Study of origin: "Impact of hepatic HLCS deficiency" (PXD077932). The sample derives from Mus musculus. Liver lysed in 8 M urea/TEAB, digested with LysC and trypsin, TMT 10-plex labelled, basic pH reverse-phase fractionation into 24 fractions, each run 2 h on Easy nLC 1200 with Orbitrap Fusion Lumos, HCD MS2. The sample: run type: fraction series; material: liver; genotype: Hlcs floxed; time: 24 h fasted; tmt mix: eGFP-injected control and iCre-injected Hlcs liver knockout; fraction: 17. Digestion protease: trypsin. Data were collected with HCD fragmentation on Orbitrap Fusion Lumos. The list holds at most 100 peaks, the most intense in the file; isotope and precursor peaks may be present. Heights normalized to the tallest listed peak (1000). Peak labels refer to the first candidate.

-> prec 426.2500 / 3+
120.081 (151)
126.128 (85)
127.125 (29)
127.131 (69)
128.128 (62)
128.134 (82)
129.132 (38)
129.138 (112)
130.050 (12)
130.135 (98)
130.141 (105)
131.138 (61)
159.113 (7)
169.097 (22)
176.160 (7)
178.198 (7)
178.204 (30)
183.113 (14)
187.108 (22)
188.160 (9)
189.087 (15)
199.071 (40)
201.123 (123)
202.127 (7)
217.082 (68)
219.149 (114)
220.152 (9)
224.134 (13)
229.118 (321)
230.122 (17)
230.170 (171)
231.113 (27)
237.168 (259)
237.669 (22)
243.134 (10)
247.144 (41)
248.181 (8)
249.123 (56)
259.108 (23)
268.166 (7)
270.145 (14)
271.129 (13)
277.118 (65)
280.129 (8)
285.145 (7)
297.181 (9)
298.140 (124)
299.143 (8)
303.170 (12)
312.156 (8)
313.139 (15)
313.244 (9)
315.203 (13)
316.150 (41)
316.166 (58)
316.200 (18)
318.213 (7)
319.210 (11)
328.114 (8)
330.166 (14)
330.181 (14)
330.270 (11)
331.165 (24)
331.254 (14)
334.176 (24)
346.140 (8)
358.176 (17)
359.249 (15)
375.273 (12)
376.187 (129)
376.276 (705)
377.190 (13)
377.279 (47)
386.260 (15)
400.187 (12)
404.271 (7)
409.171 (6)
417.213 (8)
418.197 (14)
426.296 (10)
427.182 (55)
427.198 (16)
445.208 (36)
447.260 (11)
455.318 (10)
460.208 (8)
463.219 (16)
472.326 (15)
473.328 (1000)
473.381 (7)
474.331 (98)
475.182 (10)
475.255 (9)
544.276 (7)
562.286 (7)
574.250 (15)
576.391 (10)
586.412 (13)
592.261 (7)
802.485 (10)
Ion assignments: Imm-F 120.08 | tag reporter 126.13 | tag reporter 127.13 | tag reporter 127.13 | tag reporter 128.13 | tag reporter 128.13 | tag reporter 129.13 | tag reporter 129.14 | tag reporter 130.14 | tag reporter 130.14 | tag reporter 131.14 | VS-CO internal 159.11 | VS-H2O internal 169.10 | VS internal 187.11 | SE-CO internal 189.09 | SE-H2O internal 199.07 | a2 201.12 | a2+i 202.13 | SE internal 217.08 | FV-CO internal 219.15 | FV-CO internal+i 220.15 | b2 229.12 | b2+i 230.12 | intact tag 230.17 | y2²⁺ 237.17 | y2²⁺+i 237.67 | EL internal 243.13 | FV internal 247.14 | EF-CO internal 249.12 | EF-H2O internal 259.11 | EF internal 277.12 | VSE-H2O internal 298.14 | VSE-H2O internal+i 299.14 | SEL-H2O internal 312.16 | VSE internal 316.15 | FVS-H2O internal 316.17 | SEL internal 330.17 | FVS internal 334.18 | b3-H2O 358.18 | y1-NH3 359.25 | b3 376.19 | y1 376.28 | b3+i 377.19 | y1+i 377.28 | a4 447.26 | y2-H2O 455.32 | EFVS internal 463.22 | y2 473.33 | y2+i 474.33 | b4 475.26 | b5-H2O 544.28 | b5 562.29 | y3 586.41 | y5 802.49
Possible identities:
#1 VEFVSELPK[+229.1629] (confidence 0.99)
Mods: a TMT 6/10/11-plex tag on K9
Monoisotopic mass: 1275.7277 Da
Mass error: +0.3 ppm
Matched intensity: 88%
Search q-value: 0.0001
Measured neutral mass: 1275.728 Da
Residues the ladder does not order: V1-E2